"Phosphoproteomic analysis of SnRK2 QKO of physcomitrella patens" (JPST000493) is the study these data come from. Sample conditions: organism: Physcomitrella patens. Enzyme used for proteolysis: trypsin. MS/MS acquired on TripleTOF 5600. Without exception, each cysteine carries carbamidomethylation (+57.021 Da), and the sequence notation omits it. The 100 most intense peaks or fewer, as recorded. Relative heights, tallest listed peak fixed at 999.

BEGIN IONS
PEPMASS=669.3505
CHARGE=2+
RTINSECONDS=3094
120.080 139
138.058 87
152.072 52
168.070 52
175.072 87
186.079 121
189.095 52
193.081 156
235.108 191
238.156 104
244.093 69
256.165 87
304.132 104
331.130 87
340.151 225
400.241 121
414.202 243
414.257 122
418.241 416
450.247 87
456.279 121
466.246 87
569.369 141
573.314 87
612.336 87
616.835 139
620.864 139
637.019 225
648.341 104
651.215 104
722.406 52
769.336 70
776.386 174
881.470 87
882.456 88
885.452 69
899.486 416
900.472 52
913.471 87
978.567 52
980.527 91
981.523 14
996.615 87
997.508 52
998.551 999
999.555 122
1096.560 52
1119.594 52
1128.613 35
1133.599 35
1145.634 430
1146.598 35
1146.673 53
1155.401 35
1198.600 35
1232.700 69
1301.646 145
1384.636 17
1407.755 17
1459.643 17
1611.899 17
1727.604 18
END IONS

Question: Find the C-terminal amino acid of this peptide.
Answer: That is serine (S).

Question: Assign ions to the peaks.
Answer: 120.080 (immonium F), 175.072 (y(2)-H2O), 193.081 (y(2)), 235.108 (FS internal), 244.093 (NE internal), 340.151 (y(3)), 450.247 (b(8)^2), 456.279 (b(4)), 569.369 (b(5)), 573.314 (b(10)^2), 616.835 (b(11)^2), 769.336 (y(7)), 881.470 (b(8)-H2O), 882.456 (b(8)-NH3), 899.486 (b(8)), 980.527 (b(9)-H2O), 981.523 (b(9)-H2O iso1), 998.551 (b(9)), 999.555 (b(9) iso1), 1128.613 (b(10)-NH3), 1145.634 (b(10))

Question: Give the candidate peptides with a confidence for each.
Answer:
  KLDVISNEVFSS, probability 99%

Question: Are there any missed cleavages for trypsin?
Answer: n = 1; after K1.

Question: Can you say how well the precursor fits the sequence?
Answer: Referenced to the computed m/z of 669.3510, the error is -0.7 ppm.

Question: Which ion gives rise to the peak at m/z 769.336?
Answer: m/z 769.336 is due to y(7), that is, the last 7 residues (SNEVFSS), charge 1+.